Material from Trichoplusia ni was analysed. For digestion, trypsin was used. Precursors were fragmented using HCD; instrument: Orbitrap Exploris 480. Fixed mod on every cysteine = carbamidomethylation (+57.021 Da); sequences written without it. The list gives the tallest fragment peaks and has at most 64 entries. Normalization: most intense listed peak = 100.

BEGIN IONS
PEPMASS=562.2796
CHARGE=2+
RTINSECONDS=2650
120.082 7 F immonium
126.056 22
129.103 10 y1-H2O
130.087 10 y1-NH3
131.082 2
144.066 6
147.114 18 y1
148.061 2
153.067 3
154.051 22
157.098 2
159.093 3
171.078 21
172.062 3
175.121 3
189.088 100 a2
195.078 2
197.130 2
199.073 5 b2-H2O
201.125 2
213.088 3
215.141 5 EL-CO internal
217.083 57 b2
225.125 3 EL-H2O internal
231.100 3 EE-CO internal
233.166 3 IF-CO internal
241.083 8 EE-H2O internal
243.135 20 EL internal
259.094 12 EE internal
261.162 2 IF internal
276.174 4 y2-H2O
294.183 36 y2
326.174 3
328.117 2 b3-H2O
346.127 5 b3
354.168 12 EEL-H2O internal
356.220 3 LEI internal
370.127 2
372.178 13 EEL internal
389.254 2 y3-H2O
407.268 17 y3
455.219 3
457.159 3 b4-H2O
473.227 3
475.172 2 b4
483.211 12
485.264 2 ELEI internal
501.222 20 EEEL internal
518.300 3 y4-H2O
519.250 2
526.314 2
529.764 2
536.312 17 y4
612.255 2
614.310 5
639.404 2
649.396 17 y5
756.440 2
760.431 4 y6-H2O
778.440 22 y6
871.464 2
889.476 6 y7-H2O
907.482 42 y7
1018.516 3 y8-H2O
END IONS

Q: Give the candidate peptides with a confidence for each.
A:
* SEEELEIFK (confidence 99%)

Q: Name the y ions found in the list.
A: y1, y2, y3, y4, y5, y6 and y7.